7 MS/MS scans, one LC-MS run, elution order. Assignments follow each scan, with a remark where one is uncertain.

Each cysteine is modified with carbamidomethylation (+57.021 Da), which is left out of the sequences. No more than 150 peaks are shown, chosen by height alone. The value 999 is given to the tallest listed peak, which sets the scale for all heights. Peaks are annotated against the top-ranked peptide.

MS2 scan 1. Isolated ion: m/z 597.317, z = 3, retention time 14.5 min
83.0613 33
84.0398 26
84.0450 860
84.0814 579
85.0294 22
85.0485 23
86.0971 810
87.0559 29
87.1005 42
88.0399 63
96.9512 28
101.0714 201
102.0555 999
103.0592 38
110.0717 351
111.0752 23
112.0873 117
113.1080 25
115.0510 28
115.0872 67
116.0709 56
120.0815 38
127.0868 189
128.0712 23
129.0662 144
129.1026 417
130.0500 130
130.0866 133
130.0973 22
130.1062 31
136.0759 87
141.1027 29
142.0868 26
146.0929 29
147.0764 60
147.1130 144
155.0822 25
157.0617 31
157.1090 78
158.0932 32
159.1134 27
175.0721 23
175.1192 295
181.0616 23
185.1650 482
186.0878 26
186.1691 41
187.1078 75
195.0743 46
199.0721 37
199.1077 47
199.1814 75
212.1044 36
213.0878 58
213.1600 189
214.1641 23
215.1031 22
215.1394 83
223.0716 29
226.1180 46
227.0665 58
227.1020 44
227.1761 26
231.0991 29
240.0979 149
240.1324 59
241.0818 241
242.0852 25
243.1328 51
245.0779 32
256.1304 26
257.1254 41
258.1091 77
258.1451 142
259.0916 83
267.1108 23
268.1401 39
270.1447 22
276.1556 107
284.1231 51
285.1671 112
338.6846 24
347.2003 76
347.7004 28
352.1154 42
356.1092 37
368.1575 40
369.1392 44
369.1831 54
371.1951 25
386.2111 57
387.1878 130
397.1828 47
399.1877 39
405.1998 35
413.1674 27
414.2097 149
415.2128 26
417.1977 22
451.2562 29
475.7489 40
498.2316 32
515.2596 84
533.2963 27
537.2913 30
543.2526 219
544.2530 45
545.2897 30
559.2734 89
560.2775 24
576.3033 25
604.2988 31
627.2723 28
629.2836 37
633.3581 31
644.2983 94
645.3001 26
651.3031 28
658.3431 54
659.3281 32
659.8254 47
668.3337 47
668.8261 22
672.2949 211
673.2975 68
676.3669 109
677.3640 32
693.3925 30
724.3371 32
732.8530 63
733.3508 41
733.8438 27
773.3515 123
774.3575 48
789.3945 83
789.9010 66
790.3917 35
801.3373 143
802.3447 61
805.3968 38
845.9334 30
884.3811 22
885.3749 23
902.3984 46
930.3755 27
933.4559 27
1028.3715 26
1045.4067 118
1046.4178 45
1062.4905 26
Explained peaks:
175.1192,y1
693.3925,y5
347.2003,y5++
475.7489,y7++
604.2988,y9++
668.3337,y10++
732.8530,y11++
789.3945,y12++
845.9334,y13++
213.1600,b2
157.1090,y1-H2O
158.0932,y1-NH3
451.2562,y3-NH3
676.3669,y5-NH3
338.6846,y5-NH3++
805.3968,y6-NH3
933.4559,y7-NH3
659.3281,y10-H2O++
659.8254,y10-NH3++
724.3371,y11-NH3++
185.1650,a2
371.1951,int LEQ
84.0450,Imm-E-H2O
86.0971,Imm-L/I
101.0714,Imm-Q
102.0555,Imm-E
110.0717,Imm-H
112.0873,Imm-R-NH3
85.0485,Imm-E-H2O isotope
87.1005,Imm-L/I isotope
103.0592,Imm-E isotope
111.0752,Imm-H isotope
186.1691,a2 isotope
214.1641,b2 isotope
347.7004,y5++ isotope
677.3640,y5-NH3 isotope
733.3508,y11++ isotope
789.9010,y12++ isotope
Peptide: VLLEQQEQEPQHRR
How sure: 99%
Calculated monoisotopic mass: 1788.9231 Da | Share of listed intensity explained: 43% | Backbone bonds with an ion: 8 of 13

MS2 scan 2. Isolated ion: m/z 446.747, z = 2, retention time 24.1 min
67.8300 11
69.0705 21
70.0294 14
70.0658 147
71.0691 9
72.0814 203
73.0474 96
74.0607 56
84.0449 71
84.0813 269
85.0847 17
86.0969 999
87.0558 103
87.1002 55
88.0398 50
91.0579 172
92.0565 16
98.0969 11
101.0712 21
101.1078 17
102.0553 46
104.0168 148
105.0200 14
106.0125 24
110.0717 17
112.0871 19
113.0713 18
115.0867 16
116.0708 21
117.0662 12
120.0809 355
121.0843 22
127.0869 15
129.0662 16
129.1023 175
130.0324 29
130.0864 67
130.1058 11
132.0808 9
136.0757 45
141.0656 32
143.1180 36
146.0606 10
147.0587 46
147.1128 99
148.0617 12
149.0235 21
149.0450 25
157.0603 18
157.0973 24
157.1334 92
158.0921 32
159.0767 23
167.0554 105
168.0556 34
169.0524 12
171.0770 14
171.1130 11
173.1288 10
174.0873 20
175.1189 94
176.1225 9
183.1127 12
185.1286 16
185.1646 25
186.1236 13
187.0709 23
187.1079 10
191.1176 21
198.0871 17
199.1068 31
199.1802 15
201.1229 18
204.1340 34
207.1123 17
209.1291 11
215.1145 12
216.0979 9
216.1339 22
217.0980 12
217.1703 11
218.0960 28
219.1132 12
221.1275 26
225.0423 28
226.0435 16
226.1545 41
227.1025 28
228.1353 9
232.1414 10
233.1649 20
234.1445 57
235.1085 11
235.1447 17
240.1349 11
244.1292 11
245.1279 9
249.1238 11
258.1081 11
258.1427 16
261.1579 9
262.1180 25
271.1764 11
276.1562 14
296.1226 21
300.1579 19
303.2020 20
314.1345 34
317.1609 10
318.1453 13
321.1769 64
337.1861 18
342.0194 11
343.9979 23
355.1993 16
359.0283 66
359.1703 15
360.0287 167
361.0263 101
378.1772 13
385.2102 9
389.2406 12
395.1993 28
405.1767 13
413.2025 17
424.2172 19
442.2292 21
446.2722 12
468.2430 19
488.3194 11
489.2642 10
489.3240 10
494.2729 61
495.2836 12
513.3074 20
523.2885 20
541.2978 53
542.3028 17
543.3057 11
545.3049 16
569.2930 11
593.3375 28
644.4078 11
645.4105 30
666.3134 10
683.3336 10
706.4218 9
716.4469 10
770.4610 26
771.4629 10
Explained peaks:
175.1189,y1
232.1414,y2
395.1993,y3
494.2729,y4
593.3375,y5
706.4218,y6
187.0709,b2
300.1579,b3
158.0921,y1-NH3
215.1145,y2-NH3
378.1772,y3-NH3
159.0767,a2
72.0814,Imm-V
86.0969,Imm-L/I
88.0398,Imm-D
112.0871,Imm-R-NH3
136.0757,Imm-Y
87.1002,Imm-L/I isotope
176.1225,y1 isotope
Peptide: ADLVVYGR
How sure: 98%
Calculated monoisotopic mass: 891.4814 Da | Share of listed intensity explained: 28% | Backbone bonds with an ion: 6 of 7
Looks chimeric with: KPESVLNTFSSK [z=3] - y1 147.1128, b2 226.1545, y2 234.1445, y3 321.1769, b3 355.1993, b4 442.2292, y4 468.2430, b5 541.2978, y5 569.2930, y6 683.3336

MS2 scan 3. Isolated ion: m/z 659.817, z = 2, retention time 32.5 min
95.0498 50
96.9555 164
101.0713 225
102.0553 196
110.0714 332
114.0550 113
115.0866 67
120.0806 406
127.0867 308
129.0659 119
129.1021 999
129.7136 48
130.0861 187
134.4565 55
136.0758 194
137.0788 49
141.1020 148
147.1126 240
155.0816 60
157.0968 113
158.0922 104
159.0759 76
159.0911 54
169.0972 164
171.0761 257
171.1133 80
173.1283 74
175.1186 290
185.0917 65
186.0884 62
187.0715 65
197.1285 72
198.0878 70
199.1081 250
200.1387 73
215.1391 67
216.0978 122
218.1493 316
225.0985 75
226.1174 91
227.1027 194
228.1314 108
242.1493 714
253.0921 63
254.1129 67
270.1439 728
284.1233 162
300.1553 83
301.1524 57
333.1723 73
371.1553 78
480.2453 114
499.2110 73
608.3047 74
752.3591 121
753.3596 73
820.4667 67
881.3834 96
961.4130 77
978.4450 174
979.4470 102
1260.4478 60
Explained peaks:
147.1126,y1
218.1493,y2
333.1723,y3
480.2453,y4
608.3047,y5
752.3591,y7
978.4450,y9
114.0550,b1
171.0761,b2
270.1439,b3
129.1021,y1-H2O
130.0861,y1-NH3
200.1387,y2-H2O
961.4130,y9-NH3
242.1493,a3
284.1233,int PEG
371.1553,int PEGS
499.2110,int PEGSQ
101.0713,Imm-Q
102.0553,Imm-E
120.0806,Imm-F
753.3596,y7 isotope
979.4470,y9 isotope
Peptide: (+42.01)-AGVAPEGSQFDAK
How sure: 99%
Calculated monoisotopic mass: 1317.6201 Da | Share of listed intensity explained: 57% | Backbone bonds with an ion: 10 of 12

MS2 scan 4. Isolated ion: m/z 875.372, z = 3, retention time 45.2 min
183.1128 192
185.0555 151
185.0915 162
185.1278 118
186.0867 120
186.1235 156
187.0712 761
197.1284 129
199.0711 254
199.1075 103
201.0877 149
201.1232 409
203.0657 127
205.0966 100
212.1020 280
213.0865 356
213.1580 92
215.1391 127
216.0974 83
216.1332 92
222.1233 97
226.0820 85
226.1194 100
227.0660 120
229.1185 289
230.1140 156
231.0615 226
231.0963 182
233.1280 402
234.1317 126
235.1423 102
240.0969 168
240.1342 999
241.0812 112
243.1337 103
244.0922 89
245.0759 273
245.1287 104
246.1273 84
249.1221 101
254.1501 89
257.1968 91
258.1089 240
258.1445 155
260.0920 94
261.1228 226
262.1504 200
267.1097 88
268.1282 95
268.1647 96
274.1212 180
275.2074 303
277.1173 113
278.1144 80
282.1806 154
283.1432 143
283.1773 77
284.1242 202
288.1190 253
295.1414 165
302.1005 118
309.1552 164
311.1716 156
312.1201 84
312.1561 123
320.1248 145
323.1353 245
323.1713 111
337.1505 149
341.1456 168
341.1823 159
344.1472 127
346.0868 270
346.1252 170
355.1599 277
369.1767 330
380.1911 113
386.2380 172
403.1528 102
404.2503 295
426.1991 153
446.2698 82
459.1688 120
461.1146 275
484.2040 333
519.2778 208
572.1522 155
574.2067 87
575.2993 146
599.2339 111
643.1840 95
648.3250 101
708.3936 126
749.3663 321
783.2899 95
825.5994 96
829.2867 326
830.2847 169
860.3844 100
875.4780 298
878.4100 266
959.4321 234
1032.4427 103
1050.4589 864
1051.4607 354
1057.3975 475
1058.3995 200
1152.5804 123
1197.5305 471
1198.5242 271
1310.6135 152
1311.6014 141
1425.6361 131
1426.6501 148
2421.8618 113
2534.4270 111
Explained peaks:
275.2074,y2
404.2503,y3
519.2778,y4
648.3250,y5
749.3663,y6
878.4100,y7
1050.4589,y9
1197.5305,y10
1310.6135,y11
1425.6361,y12
187.0712,b2
258.1089,b3
355.1599,b4
426.1991,b5
257.1968,y2-H2O
386.2380,y3-H2O
1032.4427,y9-H2O
240.0969,b3-H2O
337.1505,b4-H2O
230.1140,a3
240.1342,int APA
284.1242,int DAP
302.1005,int GDE
311.1716,int APAA
320.1248,int FGD
344.1472,int DDL
346.0868,int DDD
346.1252,int DET
369.1767,int PAAE
459.1688,int DDDL
461.1146,int DDDD
484.2040,int PAAED
599.2339,int PAAEDD
1051.4607,y9 isotope
1198.5242,y10 isotope
1426.6501,y12 isotope
Peptide: ADAPAAEDDDDLDLFGDETEDEKK
How sure: 99%
Calculated monoisotopic mass: 2623.0933 Da | Share of listed intensity explained: 43% | Backbone bonds with an ion: 14 of 23

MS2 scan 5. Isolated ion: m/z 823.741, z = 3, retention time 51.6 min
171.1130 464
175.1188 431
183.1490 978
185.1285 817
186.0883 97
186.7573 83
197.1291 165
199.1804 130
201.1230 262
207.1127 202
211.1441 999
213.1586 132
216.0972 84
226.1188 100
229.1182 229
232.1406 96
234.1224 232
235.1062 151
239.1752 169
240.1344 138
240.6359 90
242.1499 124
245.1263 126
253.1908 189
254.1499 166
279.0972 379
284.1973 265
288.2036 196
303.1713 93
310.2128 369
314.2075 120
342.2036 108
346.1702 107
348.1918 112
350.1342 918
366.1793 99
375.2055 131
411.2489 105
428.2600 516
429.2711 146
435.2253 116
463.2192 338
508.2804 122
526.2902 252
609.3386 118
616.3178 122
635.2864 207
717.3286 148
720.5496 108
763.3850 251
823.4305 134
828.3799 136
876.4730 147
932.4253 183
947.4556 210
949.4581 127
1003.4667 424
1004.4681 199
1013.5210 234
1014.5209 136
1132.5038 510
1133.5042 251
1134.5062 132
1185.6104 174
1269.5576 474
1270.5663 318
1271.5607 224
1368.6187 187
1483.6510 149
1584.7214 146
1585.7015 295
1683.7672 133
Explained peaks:
175.1188,y1
232.1406,y2
428.2600,y4
717.3286,y6
932.4253,y8
1003.4667,y9
1132.5038,y10
1269.5576,y11
635.2864,y11++
1368.6187,y12
1483.6510,y13
1584.7214,y14
1683.7672,y15
947.4556,y17++
185.1285,b2
348.1918,b3
463.2192,b4
828.3799,y7-NH3
435.2253,a4
254.1499,int PVG
310.2128,int PIV
314.2075,int IVT
350.1342,int AYD
366.1793,int VHE
526.2902,int PIVTD
1004.4681,y9 isotope
1133.5042,y10 isotope
1134.5062,y10 2nd isotope
1270.5663,y11 isotope
1271.5607,y11 2nd isotope
Peptide: IAYDIPIVTDVHEASQCEPVGR
How sure: 50%
Alternatives: IAYDLPIVTDVHEASQCEPVGR [50%]
Mass alone cannot separate the I and L versions.

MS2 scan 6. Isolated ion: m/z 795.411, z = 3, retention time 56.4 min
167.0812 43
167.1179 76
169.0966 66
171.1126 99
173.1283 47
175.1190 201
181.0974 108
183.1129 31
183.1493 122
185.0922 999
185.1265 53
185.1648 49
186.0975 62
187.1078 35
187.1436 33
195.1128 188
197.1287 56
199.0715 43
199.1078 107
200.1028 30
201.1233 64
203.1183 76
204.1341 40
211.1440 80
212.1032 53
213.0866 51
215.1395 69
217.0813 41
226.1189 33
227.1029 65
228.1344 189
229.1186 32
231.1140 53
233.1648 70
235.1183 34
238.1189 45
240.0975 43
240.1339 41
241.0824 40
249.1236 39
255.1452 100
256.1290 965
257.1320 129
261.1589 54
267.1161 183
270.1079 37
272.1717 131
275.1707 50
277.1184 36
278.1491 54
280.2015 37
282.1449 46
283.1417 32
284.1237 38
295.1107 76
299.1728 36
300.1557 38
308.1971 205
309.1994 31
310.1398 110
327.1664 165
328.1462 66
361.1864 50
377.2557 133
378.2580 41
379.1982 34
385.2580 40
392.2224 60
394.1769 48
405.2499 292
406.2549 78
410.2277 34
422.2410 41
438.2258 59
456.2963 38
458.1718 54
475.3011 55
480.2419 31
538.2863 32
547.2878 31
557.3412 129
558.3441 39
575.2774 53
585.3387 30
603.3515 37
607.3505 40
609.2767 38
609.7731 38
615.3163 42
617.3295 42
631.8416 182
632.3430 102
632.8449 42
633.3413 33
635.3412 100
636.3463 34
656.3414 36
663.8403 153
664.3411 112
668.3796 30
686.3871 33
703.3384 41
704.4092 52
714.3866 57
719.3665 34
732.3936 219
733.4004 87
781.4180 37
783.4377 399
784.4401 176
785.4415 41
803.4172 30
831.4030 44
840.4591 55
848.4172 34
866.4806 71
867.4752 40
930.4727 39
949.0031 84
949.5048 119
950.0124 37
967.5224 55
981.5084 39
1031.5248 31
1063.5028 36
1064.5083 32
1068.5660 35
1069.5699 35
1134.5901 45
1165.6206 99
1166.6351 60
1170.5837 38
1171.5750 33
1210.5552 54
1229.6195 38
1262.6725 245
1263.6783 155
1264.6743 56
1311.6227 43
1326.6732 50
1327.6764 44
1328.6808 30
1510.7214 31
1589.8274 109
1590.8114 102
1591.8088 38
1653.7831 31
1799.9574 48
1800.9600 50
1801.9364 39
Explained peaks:
175.1190,y1
272.1717,y2
385.2580,y3
456.2963,y4
557.3412,y5
686.3871,y6
783.4377,y7
392.2224,y7++
930.4727,y8
1031.5248,y9
1229.6195,y11
615.3163,y11++
1326.6732,y12
663.8403,y12++
185.0922,b2
256.1290,b3
327.1664,b4
255.1452,y2-NH3
668.3796,y6-H2O
967.5224,y9-CH4SO
1068.5660,y10-CH4SO
1165.6206,y11-CH4SO
1262.6725,y12-CH4SO
631.8416,y12-CH4SO++
1589.8274,y15-CH4SO
1799.9574,y17-CH4SO
167.0812,b2-H2O
238.1189,b3-H2O
228.1344,a3
299.1728,a4
240.1339,int AAP
282.1449,int PTT-H2O
300.1557,int PTT
308.1971,int PPL
405.2499,int PPPL
538.2863,int PLPTE
603.3515,int PPPLPT
635.3412,int PPLPTE
186.0975,b2 isotope
257.1320,b3 isotope
309.1994,int PPL isotope
406.2549,int PPPL isotope
558.3441,y5 isotope
632.3430,y12-CH4SO++ isotope
632.8449,y12-CH4SO++ 2nd isotope
633.3413,y12-CH4SO++ 3rd isotope
636.3463,int PPLPTE isotope
664.3411,y12++ isotope
784.4401,y7 isotope
785.4415,y7 2nd isotope
1069.5699,y10-CH4SO isotope
1263.6783,y12-CH4SO isotope
1264.6743,y12-CH4SO 2nd isotope
1327.6764,y12 isotope
1328.6808,y12 2nd isotope
1800.9600,y17-CH4SO isotope
Peptide: (+42.01)-AAAAPPPLPTEPPTTM(+15.99)PETALPR
How sure: 99%
Calculated monoisotopic mass: 2383.2093 Da | Share of listed intensity explained: 56% | Backbone bonds with an ion: 14 of 22

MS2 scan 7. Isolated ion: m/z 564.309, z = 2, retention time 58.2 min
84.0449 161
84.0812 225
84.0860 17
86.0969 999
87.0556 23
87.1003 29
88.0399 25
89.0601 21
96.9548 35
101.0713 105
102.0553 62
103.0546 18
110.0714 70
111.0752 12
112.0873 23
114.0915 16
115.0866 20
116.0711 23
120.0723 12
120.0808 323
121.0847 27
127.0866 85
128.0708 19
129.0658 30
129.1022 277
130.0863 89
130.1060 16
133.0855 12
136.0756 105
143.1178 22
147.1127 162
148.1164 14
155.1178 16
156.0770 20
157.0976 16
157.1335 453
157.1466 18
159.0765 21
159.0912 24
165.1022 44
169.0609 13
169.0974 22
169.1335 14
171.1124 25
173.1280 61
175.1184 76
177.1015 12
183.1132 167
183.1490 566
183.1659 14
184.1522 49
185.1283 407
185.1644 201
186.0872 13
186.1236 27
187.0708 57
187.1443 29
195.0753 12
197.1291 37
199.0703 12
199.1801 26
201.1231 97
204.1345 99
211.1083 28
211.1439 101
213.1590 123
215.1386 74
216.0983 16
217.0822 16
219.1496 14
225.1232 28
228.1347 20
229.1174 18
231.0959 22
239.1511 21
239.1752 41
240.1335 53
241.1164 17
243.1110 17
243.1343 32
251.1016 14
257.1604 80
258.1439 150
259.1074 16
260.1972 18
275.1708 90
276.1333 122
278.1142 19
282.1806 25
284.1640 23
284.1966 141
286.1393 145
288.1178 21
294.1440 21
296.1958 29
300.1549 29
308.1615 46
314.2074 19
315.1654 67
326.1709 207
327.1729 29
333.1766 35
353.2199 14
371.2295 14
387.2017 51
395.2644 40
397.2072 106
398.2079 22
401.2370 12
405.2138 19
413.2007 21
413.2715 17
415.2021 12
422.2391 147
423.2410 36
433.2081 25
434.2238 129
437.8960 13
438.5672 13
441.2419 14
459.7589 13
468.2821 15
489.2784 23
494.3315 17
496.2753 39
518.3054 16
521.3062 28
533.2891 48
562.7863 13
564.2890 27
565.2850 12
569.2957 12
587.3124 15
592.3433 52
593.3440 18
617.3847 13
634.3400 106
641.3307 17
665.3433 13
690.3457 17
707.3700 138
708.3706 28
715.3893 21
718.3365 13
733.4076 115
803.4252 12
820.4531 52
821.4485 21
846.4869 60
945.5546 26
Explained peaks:
147.1127,y1
275.1708,y2
422.2391,y3
521.3062,y4
592.3433,y5
707.3700,y6
820.4531,y7
211.1083,b2
308.1615,b3
129.1022,y1-H2O
130.0863,y1-NH3
257.1604,y2-H2O
258.1439,y2-NH3
405.2138,y3-NH3
690.3457,y6-NH3
803.4252,y7-NH3
84.0449,a1
183.1132,a2
286.1393,int DAV
300.1549,int IDA
326.1709,int PID
397.2072,int PIDA
433.2081,int DAVF
496.2753,int PIDAV
84.0812,Imm-K-NH3
86.0969,Imm-L/I
88.0399,Imm-D
101.0713,Imm-Q
120.0808,Imm-F
87.1003,Imm-L/I isotope
121.0847,Imm-F isotope
130.1060,y1-H2O isotope
148.1164,y1 isotope
327.1729,int PID isotope
398.2079,int PIDA isotope
423.2410,y3 isotope
593.3440,y5 isotope
708.3706,y6 isotope
Peptide: (-17.03)-QVPIDAVFQK
How sure: 99%
Calculated monoisotopic mass: 1126.6023 Da | Share of listed intensity explained: 44% | Backbone bonds with an ion: 8 of 9

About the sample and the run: Digestion protease: trypsin. Fragmentation: HCD.